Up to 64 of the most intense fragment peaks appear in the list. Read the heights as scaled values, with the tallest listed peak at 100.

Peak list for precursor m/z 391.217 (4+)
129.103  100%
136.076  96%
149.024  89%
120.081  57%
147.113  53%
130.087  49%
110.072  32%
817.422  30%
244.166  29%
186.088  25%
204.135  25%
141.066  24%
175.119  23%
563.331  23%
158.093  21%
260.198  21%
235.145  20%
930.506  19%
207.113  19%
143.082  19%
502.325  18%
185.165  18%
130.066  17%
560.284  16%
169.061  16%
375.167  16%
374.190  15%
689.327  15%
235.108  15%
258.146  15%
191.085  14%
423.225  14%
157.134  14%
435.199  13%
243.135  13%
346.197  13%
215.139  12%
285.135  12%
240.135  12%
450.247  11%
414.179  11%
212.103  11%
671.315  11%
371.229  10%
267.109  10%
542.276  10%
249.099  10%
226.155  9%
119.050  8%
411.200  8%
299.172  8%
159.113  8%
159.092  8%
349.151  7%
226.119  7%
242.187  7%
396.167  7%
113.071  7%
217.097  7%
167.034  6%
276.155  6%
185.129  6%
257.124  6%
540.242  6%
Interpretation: IANAYVIKEHFEK
Estimated probability: 0.99
Lower-ranked matches: none in contention
Modified residues: none
Calculated monoisotopic mass: 1560.8300 Da
Intensity explained: 47%
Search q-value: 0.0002
From protein: Regulator of microtubule dynamics protein 1 (Rmdn1, Q9DCV4)
Residues: 179-191
Order not shown by the fragments: I1-A2, A4-V6
Identified fragments:
- y1 +K, 147.113
- y2 +E, 276.155
- y3 +F, 423.225
- y4 +H, 560.284
- y5 +E, 689.327
- y6 +K, 817.422
- y7 +I, 930.506
- b2 +IA, 185.129
- b3 +N, 299.172
- y1-H2O, 129.103
- y1-NH3, 130.087
- y2-H2O, 258.146
- y4-H2O, 542.276
- y5-H2O, 671.315
- a2, 157.134
- int ANA, 257.124
- int NAY, 349.151
- int IKE, 371.229
- int EHF-H2O, 396.167
- int EHF, 414.179
- Imm-H, 110.072
- Imm-F, 120.081
- Imm-Y, 136.076

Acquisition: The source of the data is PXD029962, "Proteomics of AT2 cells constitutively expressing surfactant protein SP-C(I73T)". Source species: Mus musculus. Experimental condition: strain: C57BL/6J; material: isolated lung alveolar type 2 cells; genotype: Sftpc I73T knock-in with Emc3 deletion in AT2 cells (I73T/CreERT;Emc3 flox/flox). Proteolysis: trypsin. Instrument and fragmentation method: Q Exactive HF, HCD.